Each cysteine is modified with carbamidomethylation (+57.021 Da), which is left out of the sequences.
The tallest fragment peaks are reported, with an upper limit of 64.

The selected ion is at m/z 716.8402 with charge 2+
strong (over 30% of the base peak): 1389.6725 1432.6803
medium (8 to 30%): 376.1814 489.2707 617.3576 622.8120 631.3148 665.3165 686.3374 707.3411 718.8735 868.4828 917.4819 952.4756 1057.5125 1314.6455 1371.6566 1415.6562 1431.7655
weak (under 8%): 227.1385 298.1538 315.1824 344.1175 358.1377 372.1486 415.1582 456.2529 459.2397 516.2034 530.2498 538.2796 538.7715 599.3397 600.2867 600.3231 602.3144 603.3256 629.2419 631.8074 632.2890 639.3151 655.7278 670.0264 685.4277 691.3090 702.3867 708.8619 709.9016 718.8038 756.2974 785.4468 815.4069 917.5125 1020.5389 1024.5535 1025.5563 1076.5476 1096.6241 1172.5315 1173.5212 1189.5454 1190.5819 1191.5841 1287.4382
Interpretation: [Carbamyl]-GAADGTNWKIDNK
Probability: 0.80
Other possibilities: another sequence or form [0.20]
Observed mass: 1431.666 Da
Fragment annotation: 1432.6803 is precursor, 489.2707 is y4, 917.4819 is y7, 376.1814 is y3, 1057.5125 is b10, 1314.6455 is y12-H2O, 631.3148 is y11^2+, 617.3576 is y5, 538.2796 is y9^2+, 459.2397 is y7^2+, 1191.5841 is y10 isotope, 599.3397 is y5-H2O, 1172.5315 is b11, 415.1582 is b5, 1190.5819 is y10, 516.2034 is b6, 358.1377 is b4

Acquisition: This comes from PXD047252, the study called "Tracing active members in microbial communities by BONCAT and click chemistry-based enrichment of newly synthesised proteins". The study's record names Saccharomyces cerevisiae and Escherichia coli str. K-12 substr. W3110. Recorded for this sample: extract: newly synthesised protein eluate (amino acid-blocked streptavidin beads). The peptides come from proteins digested with trypsin. Analysis was carried out on Bruker Daltonics timsTOF series.